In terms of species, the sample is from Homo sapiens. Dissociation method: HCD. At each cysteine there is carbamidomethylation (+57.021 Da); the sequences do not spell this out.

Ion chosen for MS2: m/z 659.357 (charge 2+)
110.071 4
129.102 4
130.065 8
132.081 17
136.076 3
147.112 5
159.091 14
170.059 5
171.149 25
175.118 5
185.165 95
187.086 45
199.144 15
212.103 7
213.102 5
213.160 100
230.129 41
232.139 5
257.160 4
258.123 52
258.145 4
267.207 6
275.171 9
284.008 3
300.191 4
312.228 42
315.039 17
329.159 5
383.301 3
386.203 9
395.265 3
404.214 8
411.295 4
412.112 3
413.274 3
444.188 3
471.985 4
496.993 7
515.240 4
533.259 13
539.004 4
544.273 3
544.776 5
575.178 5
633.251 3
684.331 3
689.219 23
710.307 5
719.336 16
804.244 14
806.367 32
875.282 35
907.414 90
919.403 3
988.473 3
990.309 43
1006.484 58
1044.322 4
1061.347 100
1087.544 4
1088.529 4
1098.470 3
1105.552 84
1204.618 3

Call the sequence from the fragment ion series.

A precursor at m/z 659.357 with charge 2+ means a neutral mass of 1316.699 Da.

y-ion ladder, read starting at the C-terminus, from H2O plus a proton (19.018):
y1 147.112: +128.094 = K
y2 275.171: +128.059 = Q
y3 404.214: +129.043 = E
y4 533.259: +129.045 = E
y5 719.336: +186.077 = W
y6 806.367: +87.031 = S
y7 907.414: +101.047 = T
y8 1006.484: +99.070 = V
y9 1105.552: +99.068 = V
y10 1204.618: +99.066 = V
MH+ - last y ion: 113.09 = L/I

From the N-terminus, the b series, with one proton (1.007) as its origin:
b2 213.160: +212.153 = a gap that could be L/I + V
b3 312.228: +99.068 = V
b4 411.295: +99.067 = V

Assigned peptide LVVVTSWEEQK, theoretical mass 1316.698 Da. Caveat: nothing in these steps tells L from I.

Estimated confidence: 99%
Peak identities:
m/z 129.10: y_1-H2O
m/z 147.11: y_1
m/z 159.09: Imm-W
m/z 171.15: internal-VV-CO
m/z 185.17: a_2
m/z 199.14: internal-VV
m/z 213.16: b_2
m/z 257.16: y_2-H2O
m/z 258.15: y_2-NH3
m/z 275.17: y_2
m/z 300.19: internal-VVT
m/z 312.23: b_3
m/z 383.30: a_4
m/z 386.20: y_3-H2O
m/z 404.21: y_3
m/z 411.30: b_4
m/z 515.24: y_4-H2O
m/z 533.26: y_4
m/z 544.27: y_9-H2O++
m/z 719.34: y_5
m/z 806.37: y_6
m/z 907.41: y_7
m/z 988.47: y_8-H2O
m/z 1006.48: y_8
m/z 1087.54: y_9-H2O
m/z 1088.53: y_9-NH3
m/z 1105.55: y_9
m/z 1204.62: y_10